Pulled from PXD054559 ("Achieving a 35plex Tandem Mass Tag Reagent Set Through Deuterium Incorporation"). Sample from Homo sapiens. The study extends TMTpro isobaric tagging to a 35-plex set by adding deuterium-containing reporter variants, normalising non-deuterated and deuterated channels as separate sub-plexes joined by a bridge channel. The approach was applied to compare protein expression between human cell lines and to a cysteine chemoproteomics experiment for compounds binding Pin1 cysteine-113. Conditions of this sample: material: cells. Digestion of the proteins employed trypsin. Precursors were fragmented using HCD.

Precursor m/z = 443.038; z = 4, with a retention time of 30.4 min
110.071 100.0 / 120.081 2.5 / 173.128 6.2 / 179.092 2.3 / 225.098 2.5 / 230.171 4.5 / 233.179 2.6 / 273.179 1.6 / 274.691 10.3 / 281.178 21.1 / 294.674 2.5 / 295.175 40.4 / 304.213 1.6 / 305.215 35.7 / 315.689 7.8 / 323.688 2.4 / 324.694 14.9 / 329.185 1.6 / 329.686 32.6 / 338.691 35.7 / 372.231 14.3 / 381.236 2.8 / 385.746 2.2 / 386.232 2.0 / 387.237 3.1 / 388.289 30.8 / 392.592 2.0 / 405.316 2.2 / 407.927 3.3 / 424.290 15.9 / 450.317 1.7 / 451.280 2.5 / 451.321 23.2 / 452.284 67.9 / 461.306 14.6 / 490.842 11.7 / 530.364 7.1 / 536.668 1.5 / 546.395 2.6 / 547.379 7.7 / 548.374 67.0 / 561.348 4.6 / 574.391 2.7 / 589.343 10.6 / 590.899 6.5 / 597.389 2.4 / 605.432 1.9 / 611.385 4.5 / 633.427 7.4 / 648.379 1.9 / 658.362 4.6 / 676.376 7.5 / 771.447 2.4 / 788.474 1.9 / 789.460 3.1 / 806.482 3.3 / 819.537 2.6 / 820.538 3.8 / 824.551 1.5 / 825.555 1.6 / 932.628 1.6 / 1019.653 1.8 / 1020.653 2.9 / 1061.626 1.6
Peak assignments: {"110.071": "Imm-H", "120.081": "Imm-F", "225.098": "internal-HS", "274.691": "y2 2+", "295.175": "b2 2+", "305.215": "intact tag", "329.686": "b3-H2O 2+", "338.691": "b3 2+", "386.232": "b4-H2O 2+", "407.927": "b5 3+", "424.290": "a1", "451.321": "y1", "452.284": "b1", "490.842": "y3 2+", "530.364": "y2-H2O", "546.395": "internal-LK(+304.21)", "548.374": "y2", "561.348": "a2", "589.343": "b2", "590.899": "y5 2+", "611.385": "b5 2+", "633.427": "internal-SLK(+304.21)", "648.379": "a3", "658.362": "b3-H2O", "676.376": "b3", "771.447": "b4-H2O", "789.460": "b4"}
ID: (+304.21)-FHSLK(+304.21)PK(+304.21)
P(correct): 99%
Elemental formula: C65[13C]21H140N14[15N]6O18
Share of listed intensity explained: 74%
Backbone bonds with an ion: 6 of 6
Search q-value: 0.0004
Residues whose order the peaks leave open: none